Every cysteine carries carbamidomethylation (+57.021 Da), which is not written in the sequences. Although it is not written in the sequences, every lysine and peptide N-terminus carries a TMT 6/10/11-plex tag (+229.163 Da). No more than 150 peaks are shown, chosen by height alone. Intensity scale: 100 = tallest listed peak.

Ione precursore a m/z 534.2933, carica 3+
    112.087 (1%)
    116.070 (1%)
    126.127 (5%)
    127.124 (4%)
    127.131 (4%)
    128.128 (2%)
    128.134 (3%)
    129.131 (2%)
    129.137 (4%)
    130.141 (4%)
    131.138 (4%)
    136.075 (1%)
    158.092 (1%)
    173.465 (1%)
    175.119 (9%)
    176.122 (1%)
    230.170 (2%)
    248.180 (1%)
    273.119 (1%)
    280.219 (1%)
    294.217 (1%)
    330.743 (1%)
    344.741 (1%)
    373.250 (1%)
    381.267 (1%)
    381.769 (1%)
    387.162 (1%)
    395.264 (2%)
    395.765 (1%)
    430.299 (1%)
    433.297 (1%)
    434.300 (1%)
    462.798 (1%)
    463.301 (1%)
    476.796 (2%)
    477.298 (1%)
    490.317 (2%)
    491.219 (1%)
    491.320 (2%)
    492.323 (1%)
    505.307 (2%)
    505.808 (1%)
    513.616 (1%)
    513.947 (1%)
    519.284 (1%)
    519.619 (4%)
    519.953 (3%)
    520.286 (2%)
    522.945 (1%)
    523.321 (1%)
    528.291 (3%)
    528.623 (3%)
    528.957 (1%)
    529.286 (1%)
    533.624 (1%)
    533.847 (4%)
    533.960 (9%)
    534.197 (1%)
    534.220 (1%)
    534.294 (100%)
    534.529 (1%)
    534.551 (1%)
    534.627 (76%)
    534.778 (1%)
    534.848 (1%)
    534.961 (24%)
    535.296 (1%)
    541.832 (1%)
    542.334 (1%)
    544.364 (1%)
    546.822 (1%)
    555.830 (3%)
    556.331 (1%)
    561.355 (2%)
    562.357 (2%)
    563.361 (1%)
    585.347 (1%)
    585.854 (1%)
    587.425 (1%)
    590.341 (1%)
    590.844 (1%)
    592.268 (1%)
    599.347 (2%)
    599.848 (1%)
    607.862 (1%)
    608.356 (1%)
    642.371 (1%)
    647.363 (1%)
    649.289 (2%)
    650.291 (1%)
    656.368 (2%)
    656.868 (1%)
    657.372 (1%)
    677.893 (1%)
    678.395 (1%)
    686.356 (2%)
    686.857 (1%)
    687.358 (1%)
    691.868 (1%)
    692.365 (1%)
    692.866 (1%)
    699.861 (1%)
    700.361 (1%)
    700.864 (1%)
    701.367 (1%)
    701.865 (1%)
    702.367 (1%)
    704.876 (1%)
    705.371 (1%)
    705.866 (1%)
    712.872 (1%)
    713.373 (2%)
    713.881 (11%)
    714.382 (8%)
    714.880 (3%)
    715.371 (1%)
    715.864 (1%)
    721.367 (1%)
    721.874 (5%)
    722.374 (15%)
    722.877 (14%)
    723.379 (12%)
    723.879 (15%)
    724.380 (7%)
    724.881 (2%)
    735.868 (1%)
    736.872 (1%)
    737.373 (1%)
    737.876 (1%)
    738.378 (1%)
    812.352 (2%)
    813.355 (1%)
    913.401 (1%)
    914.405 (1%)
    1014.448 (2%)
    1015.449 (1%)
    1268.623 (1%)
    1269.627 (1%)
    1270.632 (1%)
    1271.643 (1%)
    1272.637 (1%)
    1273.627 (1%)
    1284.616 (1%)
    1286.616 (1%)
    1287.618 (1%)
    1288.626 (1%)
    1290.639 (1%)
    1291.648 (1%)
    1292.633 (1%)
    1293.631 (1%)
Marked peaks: imm(R-NH3) 112.087, reporter ion 126.127, reporter ion 127.124, reporter ion 127.131, reporter ion 128.128, reporter ion 128.134, reporter ion 129.131, reporter ion 129.137, reporter ion 130.141, reporter ion 131.138, imm(Y) 136.075, y1-NH3 158.092, y1 175.119, y1 iso1 176.122, cleaved tag 230.170, y2-NH3 273.119, b1^2 294.217, b2^2 344.741, y3-NH3 387.162, b3^2 395.264, b3^2 iso1 395.765, b4^2 476.796, b4^2 iso1 477.298, y4 491.219, b5^2 505.307, b5^2 iso1 505.808, p-H2O^3 528.291, p-H2O^3 iso1 528.623, p-H2O^3 iso2 528.957, p-H2O^3 iso3 529.286, p^3 534.294, p^3 iso1 534.627, p^3 iso2 534.961, p^3 iso3 535.296, b6-H2O^2 546.822, b6^2 555.830, b6^2 iso1 556.331, b1 587.425, b7-H2O^2 590.341, b7-H2O^2 iso1 590.844, y5 592.268, b7^2 599.347, b7^2 iso1 599.848, b8-H2O^2 647.363, y6 649.289, y6 iso1 650.291, b8^2 656.368, b8^2 iso1 656.868, b8^2 iso2 657.372, b9-H2O^2 704.876, b9-NH3^2 705.371, b9-NH3^2 iso1 705.866, b9^2 713.881, b9^2 iso1 714.382, b9^2 iso2 714.880, y7 812.352, y7 iso1 813.355, y8 913.401, y8 iso1 914.405, y9 1014.448, y9 iso1 1015.449
Rank 1: KTTYGTSNDR (prob. 99%)
Mods: only the fixed ones
Theoretical neutral mass: 1599.8622 Da
Error: -2.6 ppm
Share of listed intensity explained: 69%
Cleavages seen: 9 of 9
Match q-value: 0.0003
Protein: Translation initiation factor 4B-like protein (CTHT_0026950, G0S6U9)
Organism: Chaetomium thermophilum
Measured neutral mass: 1599.858 Da

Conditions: The biological source of the sample is Thermochaetoides thermophila. Conditions of this sample: strain: CGMCC 3.17990; material: mycelium; medium: CCM medium; time: 3 days growth; temperature: 30, 50 and 55 °C mixed in one TMT set; fraction: 12. The digest was prepared with trypsin. Fragmentation: HCD; instrument: Q Exactive Plus.